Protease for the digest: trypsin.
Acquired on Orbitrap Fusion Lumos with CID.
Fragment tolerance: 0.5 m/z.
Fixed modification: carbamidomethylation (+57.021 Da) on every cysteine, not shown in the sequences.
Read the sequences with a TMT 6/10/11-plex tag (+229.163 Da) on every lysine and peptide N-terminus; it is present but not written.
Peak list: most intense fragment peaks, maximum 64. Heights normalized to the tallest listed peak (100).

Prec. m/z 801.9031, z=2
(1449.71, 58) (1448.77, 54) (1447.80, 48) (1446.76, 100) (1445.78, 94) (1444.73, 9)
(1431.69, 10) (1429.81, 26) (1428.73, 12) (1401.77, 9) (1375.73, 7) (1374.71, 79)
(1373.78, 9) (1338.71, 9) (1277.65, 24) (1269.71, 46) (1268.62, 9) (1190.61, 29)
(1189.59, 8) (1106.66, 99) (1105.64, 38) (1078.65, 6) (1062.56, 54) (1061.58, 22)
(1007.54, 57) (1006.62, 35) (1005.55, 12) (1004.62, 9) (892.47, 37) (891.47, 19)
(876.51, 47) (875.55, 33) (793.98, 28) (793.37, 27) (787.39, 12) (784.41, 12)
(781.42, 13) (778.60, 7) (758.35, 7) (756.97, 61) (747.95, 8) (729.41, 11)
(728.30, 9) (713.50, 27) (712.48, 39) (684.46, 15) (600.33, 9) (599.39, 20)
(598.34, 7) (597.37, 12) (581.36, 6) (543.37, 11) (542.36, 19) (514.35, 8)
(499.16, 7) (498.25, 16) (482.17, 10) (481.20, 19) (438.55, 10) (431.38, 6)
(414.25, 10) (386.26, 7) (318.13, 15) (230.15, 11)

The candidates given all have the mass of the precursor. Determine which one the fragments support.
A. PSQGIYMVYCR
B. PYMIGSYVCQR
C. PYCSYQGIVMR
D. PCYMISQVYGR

A - PSQGIYMVYCR. b and y ions that find a matching peak: 16 for A, 1 for B, 1 for C and 2 for D.

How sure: confident
Annotation:
y3: 498.25
y4: 597.37
y5: 728.30
y6: 891.47
y7: 1004.62
y8: 1061.58
y9: 1189.59
b2: 414.25
b3: 542.36
b4: 599.39
b5: 712.48
b6: 875.55
b7: 1006.62
b8: 1105.64
b9: 1268.62
b10: 1428.73
y2-NH3: 318.13
y3-NH3: 481.20
b4-H2O: 581.36
a2: 386.26
a3: 514.35
a5: 684.46
y3 isotope: 499.16
b4 isotope: 600.33